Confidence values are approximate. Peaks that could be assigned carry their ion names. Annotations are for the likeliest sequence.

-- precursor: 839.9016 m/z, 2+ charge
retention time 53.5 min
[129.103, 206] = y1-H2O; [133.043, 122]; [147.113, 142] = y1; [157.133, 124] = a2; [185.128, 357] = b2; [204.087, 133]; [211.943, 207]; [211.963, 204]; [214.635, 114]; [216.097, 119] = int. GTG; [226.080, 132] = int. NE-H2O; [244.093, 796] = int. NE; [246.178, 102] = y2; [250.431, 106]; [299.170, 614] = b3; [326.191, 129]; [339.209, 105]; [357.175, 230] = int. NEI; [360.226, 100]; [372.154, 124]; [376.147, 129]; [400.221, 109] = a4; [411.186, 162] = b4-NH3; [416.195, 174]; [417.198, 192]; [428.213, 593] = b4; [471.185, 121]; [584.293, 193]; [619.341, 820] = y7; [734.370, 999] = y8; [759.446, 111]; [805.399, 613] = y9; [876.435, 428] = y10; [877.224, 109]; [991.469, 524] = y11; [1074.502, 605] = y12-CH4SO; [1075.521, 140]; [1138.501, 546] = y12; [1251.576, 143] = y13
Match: LANEIM(+15.99)DAAN(+0.98)GTGSAVK
How sure: 99%
Modifications: oxidation on M6 and deamidation on N10; Monoisotopic mass: 1677.7880 Da; Error: +0.4 ppm; Intensity explained: 77%; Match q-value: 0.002; Order taken from the database: L1-A2, G11-A15

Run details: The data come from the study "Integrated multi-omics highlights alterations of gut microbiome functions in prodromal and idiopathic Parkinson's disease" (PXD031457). Recorded for this sample: organism: human gut metagenome; material: feces; clinical group: idiopathic REM sleep behaviour disorder. The protease used was trypsin. What were the spectra measured on? Q Exactive HF.